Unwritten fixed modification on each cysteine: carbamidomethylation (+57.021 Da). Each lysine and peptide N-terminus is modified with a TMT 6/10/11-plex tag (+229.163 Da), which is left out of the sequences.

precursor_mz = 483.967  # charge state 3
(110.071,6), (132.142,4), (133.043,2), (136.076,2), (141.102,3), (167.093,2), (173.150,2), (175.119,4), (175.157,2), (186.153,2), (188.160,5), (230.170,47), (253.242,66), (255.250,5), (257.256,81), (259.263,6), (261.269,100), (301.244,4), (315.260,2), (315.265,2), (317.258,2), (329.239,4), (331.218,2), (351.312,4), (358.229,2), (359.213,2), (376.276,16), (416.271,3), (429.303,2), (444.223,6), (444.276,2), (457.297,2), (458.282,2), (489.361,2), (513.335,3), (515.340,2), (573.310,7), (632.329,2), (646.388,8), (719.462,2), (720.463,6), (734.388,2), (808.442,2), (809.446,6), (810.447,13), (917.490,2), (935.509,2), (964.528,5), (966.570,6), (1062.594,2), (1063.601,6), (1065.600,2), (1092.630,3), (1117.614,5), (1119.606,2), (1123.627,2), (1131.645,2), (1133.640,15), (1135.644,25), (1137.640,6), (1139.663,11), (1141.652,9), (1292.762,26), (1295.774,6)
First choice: VEDSGKK
Match probability: 90%
Not ruled out: none
Elemental formula: C55[13C]12H115N12[15N]3O19
Monoisotopic mass: 1448.8807 Da
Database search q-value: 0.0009
Precursor neutral mass: 1448.879 Da
Residues whose order the peaks leave open: S4-K6
Peaks accounted for: 376.276 [y1+], 329.239 [b1+], 458.282 [b2+], 573.310 [b3+], 301.244 [a1+], 230.170 [tag ion]

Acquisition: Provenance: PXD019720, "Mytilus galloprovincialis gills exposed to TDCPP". The sample derives from Mytilus galloprovincialis. Conditions of this sample: run type: fraction series; material: gills; mixed conditions: control, solvent control (acetone) and TDCPP 10 µg/L at 7 and 28 days; extract: high pH reversed-phase peptide fraction; fraction: fraction 4. Peptides were produced with trypsin as the protease. Instrument used: LTQ Orbitrap Elite.